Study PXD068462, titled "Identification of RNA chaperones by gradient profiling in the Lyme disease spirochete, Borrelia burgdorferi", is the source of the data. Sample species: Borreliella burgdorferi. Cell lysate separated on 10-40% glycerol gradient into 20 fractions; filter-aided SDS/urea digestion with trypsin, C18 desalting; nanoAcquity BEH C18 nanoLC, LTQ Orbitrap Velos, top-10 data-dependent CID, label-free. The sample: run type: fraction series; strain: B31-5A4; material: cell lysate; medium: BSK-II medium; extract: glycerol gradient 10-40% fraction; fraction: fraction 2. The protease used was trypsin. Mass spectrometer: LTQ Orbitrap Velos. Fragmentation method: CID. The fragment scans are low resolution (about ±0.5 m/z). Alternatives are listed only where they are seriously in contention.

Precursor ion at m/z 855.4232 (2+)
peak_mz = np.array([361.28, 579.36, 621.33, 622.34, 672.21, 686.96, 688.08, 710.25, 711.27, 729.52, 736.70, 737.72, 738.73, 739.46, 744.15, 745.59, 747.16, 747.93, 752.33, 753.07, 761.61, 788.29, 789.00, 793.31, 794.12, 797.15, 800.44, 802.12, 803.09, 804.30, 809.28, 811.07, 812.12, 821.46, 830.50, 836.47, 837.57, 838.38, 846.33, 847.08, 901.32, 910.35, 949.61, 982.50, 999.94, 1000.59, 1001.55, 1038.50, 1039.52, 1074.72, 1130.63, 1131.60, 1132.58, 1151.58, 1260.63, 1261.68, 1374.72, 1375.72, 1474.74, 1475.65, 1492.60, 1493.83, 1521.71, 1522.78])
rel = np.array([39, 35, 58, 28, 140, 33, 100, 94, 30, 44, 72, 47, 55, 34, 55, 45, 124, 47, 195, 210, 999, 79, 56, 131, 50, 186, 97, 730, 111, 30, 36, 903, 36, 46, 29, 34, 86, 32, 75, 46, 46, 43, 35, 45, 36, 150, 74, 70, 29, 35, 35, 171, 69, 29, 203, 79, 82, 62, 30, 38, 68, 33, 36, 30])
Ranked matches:
- ATEEQLKTVMENFVA (99%)
Molecular formula: C74H120N18O26S
Bond coverage: 8 of 14
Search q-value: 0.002
Termini: one end was not made by the enzyme
Residues the ladder does not order: A1-Q5, T8-V9, V14-A15
Peaks accounted for: {"761.61": "b13^2", "811.07": "b14^2 or y14-18^2", "802.12": "b14-18^2", "1260.63": "b11", "1131.60": "b10", "1000.59": "b9", "672.21": "b6", "688.08": "b12^2", "800.44": "b7", "710.25": "y6", "1374.72": "b12", "1001.55": "b9 M+1", "1038.50": "y9", "1132.58": "b10 M+1", "1375.72": "b12 M+1", "982.50": "b9-18", "1521.71": "b13", "579.36": "y5", "1522.78": "b13 M+1", "711.27": "y6 M+1", "1039.52": "y9 M+1", "1151.58": "y10"}